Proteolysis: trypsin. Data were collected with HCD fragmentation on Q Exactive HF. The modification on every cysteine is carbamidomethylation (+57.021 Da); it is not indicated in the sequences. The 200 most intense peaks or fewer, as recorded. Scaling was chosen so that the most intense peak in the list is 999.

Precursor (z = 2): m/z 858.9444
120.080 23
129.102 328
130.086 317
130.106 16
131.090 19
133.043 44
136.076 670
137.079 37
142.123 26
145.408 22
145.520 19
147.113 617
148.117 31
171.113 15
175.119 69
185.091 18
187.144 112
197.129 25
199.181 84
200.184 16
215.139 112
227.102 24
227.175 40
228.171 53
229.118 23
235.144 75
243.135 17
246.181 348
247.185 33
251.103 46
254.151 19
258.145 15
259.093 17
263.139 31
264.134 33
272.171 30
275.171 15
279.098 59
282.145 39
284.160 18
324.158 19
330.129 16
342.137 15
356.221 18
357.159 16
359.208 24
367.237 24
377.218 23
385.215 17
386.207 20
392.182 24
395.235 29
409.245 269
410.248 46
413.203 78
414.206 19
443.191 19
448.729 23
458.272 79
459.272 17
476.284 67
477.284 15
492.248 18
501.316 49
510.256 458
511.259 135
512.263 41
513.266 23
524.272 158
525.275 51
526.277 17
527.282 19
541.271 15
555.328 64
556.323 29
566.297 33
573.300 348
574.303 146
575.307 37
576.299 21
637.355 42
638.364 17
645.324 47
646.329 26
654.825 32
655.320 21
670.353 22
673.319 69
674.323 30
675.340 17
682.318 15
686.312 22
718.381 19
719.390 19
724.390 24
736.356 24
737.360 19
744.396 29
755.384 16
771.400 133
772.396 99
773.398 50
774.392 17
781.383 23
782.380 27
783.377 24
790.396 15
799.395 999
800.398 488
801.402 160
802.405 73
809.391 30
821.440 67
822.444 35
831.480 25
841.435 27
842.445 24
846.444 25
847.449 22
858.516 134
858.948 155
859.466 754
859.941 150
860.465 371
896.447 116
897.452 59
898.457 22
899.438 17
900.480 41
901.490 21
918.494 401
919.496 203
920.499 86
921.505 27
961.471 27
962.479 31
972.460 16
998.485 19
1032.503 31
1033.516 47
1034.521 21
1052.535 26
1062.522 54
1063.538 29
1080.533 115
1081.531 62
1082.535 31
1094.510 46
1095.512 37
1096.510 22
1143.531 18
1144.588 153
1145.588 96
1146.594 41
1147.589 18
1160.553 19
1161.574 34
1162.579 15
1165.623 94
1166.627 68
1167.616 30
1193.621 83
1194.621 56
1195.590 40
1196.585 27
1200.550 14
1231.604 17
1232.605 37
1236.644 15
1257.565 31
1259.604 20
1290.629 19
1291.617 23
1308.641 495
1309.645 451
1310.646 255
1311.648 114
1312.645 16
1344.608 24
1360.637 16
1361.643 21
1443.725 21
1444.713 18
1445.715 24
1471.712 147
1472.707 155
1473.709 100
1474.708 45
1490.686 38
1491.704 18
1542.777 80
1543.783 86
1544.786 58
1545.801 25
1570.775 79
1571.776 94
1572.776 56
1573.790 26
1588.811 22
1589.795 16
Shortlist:
  ITSRDPEPPSIDYVK - 99%
Theoretical neutral mass: 1715.8730 Da; Error: +0.7 ppm; Bond coverage: 12 of 14; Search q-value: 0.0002; Neutral mass: 1715.874 Da; Residues the ladder does not order: I1-T2, S3-R4
Peak labels: y1-H2O = 129.102, y1-NH3 = 130.086, y1-H2O isotope = 130.106, y1-NH3 isotope = 131.090, immonium Y = 136.076, immonium Y isotope = 137.079, y1 = 147.113, y1 isotope = 148.117, internal PS = 185.091, a2 = 187.144, b2-H2O = 197.129, b2 = 215.139, internal PE = 227.102, y2-H2O = 228.171, internal ID = 229.118, internal YV-CO = 235.144, y2 = 246.181, y2 isotope = 247.185, internal DY-CO = 251.103, internal YV = 263.139, internal PPS-H2O = 264.134, internal DY = 279.098, internal PPS = 282.145, b3-H2O = 284.160, internal PEP = 324.158, internal IDY = 392.182, y3 = 409.245, y3 isotope = 410.248, internal PSID = 413.203, internal PSID isotope = 414.206, b8++ = 448.729, b4 = 458.272, b4 isotope = 459.272, internal PPSID = 510.256, internal PPSID isotope = 511.259, internal PPSID 2nd isotope = 512.263, internal PPSID 3rd isotope = 513.266, y4 = 524.272, y4 isotope = 525.275, y4 2nd isotope = 526.277, b5 = 573.300, b5 isotope = 574.303, b5 2nd isotope = 575.307, y5 = 637.355, y5 isotope = 638.364, b12++ = 654.825, b6 = 670.353, internal PPSIDY = 673.319, internal PPSIDY isotope = 674.323, internal PSIDYV = 675.340, y6 = 724.390, b13++ = 736.356, a7 = 771.400, b7-H2O = 781.383, b7 = 799.395, b7 isotope = 800.398, b7 2nd isotope = 801.402, b7 3rd isotope = 802.405, y7 = 821.440, y7 isotope = 822.444, parent++ = 858.948, b8 = 896.447, b8 isotope = 897.452, b8 2nd isotope = 898.457, y8-H2O = 900.480, y8-H2O isotope = 901.490, y8 = 918.494, y8 isotope = 919.496, y8 2nd isotope = 920.499, y8 3rd isotope = 921.505, a10 = 1052.535, b10-H2O = 1062.522, b10 = 1080.533, b10 isotope = 1081.531, b10 2nd isotope = 1082.535, y10 = 1144.588, y10 isotope = 1145.588, y10 2nd isotope = 1146.594, y10 3rd isotope = 1147.589, a11 = 1165.623, a11 isotope = 1166.627, b11 = 1193.621, b11 isotope = 1194.621, b12-H2O = 1290.629, b12-NH3 = 1291.617, b12 = 1308.641, b12 isotope = 1309.645, b12 2nd isotope = 1310.646, b12 3rd isotope = 1311.648, b13 = 1471.712, b13 isotope = 1472.707, b13 2nd isotope = 1473.709, b13 3rd isotope = 1474.708, a14 = 1542.777, a14 isotope = 1543.783, a14 2nd isotope = 1544.786, a14 3rd isotope = 1545.801, b14 = 1570.775, b14 isotope = 1571.776, b14 2nd isotope = 1572.776, b14 3rd isotope = 1573.790